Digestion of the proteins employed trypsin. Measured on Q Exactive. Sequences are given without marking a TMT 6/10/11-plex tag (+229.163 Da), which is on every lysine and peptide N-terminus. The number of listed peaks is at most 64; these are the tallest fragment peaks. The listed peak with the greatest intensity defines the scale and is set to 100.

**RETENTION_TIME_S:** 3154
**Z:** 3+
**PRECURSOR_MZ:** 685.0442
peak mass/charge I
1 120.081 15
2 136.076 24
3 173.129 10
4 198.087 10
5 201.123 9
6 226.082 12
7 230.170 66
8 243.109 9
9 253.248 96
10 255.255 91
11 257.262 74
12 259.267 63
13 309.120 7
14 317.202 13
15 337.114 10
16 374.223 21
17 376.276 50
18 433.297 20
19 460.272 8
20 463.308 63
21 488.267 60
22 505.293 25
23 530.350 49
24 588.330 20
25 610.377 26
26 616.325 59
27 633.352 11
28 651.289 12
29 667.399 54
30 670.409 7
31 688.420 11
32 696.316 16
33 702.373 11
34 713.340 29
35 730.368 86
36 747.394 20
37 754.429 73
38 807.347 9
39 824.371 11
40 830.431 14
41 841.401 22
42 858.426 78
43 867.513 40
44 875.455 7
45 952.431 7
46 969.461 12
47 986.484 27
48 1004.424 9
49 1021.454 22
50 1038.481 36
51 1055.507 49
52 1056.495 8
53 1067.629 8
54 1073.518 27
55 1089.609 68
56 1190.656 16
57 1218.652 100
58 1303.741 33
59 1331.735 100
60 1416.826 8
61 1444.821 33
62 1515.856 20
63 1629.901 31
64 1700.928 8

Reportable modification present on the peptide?
Nope.

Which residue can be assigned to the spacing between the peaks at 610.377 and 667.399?
gap=57.022; residue=glycine (G); residue mass=57.021

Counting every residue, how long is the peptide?
A total of 15 residues.

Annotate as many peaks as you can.
376.276 y1+ | 463.308 y2+ | 610.377 y3+ | 667.399 y4+ | 754.429 y5+ | 867.513 y6+ | 1067.629 y8+ | 317.202 b1+ | 374.223 b2+ | 488.267 b3+ | 616.325 b4+ | 730.368 b5+ | 858.426 b6+ | 986.484 b7+ | 1073.518 b8+ | 713.340 b5-NH3+ | 841.401 b6-NH3+ | 969.461 b7-NH3+ | 1055.507 b8-H2O+ | 1056.495 b8-NH3+ | 460.272 a3+ | 588.330 a4+ | 702.373 a5+ | 830.431 a6+ | 173.129 SI-CO internal | 201.123 SI internal | 243.109 NQ internal | 120.081 immonium F | 230.170 whole tag

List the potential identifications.
SGNQNQQSILSGFSK [0.99]